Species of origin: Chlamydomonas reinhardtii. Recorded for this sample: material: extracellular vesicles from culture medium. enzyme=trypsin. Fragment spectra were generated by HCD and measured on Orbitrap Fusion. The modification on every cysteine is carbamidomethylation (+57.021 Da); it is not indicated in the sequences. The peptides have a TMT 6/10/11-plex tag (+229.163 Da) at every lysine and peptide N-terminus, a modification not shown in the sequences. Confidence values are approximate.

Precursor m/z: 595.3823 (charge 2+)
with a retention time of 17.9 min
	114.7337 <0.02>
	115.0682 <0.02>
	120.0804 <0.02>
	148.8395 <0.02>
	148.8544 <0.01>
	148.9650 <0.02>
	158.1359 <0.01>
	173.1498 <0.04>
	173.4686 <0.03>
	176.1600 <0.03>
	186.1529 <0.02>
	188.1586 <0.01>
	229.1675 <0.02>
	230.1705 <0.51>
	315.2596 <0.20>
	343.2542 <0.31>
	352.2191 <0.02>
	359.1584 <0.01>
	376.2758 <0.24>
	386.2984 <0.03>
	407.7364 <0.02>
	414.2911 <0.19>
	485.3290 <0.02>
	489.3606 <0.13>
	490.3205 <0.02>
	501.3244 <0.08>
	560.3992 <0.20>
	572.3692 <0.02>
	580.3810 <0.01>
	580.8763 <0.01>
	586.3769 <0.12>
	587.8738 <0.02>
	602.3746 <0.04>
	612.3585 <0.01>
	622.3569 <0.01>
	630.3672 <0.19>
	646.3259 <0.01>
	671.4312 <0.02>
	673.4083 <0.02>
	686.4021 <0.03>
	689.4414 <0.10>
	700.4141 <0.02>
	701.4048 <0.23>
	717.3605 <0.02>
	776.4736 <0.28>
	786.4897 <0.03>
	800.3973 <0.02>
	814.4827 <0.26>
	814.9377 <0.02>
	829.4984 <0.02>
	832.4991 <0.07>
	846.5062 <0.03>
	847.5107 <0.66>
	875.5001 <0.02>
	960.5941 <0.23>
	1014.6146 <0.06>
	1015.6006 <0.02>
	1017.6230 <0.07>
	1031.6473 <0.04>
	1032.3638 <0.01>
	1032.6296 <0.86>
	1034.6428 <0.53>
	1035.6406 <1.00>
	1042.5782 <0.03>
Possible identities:
#1 IASEALK (0.99)
Mods: only the fixed ones
Calculated monoisotopic mass: 1188.7484 Da
Precursor error: +1.4 ppm
Matched intensity: 52%
Bond coverage: 6 of 6
Taxon: Chlamydomonas reinhardtii
Neutral mass: 1188.750 Da
Residues the ladder does not order: none
Interpreted peaks:
230.1705 → whole tag
315.2596 → a1
343.2542 → b1
359.1584 → internal ASEA
376.2758 → y1
386.2984 → a2
414.2911 → b2
489.3606 → y2
501.3244 → b3
560.3992 → y3
586.3769 → precursor-H2O 2+
602.3746 → a4
612.3585 → b4-H2O
630.3672 → b4
671.4312 → y4-H2O
673.4083 → a5
689.4414 → y4
701.4048 → b5
776.4736 → y5
786.4897 → a6
814.4827 → b6
829.4984 → y6-H2O
847.5107 → y6